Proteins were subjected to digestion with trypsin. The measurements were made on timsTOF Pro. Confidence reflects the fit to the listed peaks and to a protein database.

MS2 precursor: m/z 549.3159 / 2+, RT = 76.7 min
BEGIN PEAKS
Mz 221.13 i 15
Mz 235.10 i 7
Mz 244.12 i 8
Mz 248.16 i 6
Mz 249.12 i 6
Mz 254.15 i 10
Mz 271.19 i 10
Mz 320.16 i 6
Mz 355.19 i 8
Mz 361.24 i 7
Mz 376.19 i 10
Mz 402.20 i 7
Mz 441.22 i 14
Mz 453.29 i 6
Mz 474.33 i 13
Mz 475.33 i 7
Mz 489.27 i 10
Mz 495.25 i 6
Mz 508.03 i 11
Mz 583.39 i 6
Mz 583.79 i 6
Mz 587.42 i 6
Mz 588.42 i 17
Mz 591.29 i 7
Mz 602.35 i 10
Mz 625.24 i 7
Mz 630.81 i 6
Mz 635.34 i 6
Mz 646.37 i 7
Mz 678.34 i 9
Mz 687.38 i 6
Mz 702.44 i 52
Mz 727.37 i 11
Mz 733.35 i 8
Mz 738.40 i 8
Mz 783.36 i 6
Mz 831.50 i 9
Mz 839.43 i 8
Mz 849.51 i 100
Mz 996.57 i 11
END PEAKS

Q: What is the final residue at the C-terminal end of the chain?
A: Lysine, K.

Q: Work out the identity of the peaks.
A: y2+ 248.16, y3+ 361.24, y4+ 474.33, y5+ 587.42, y6+ 702.44, y7+ 849.51, y8+ 996.57, b2+ 249.12, y7-H2O+ 831.50, a2+ 221.13, FDI internal 376.19, FDII internal 489.27

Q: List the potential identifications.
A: TFFDIIITK (0.99)